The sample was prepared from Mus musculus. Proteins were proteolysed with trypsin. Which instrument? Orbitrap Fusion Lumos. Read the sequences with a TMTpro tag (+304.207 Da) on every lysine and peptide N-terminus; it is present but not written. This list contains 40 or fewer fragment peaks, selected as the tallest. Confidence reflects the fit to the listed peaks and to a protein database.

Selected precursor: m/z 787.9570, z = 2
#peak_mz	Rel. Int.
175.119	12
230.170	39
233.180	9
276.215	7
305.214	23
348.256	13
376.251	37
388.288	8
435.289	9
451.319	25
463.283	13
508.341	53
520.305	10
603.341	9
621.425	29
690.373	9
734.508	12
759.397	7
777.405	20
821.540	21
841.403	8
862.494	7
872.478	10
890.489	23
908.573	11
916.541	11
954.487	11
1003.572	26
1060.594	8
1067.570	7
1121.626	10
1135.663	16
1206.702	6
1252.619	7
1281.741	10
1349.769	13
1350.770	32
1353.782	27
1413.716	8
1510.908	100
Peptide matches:
1. ASGM(+15.99)SSLLGK (prob. 99%)
Modifications: oxidation on M4; Formula: C55[13C]14H121N13[15N]4O21S; Theoretical neutral mass: 1573.8995 Da; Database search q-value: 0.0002; Protein match: Craniofacial development protein 1 (Cfdp1, O88271); Order taken from the database: none
Identified fragments:
cleaved tag: 305.214
a1+: 348.256
b1+: 376.251
a2+: 435.289
y1+: 451.319
b2+: 463.283
y2+: 508.341
b3+: 520.305
b4-CH4SO+: 603.341
y3+: 621.425
b5-CH4SO+: 690.373
y4+: 734.508
b6-CH4SO+: 777.405
y5+: 821.540
b6+: 841.403
b7-CH4SO+: 890.489
y6+: 908.573
b7+: 954.487
b8-CH4SO+: 1003.572
b9-CH4SO+: 1060.594
b8+: 1067.570
y9-CH4SO+: 1135.663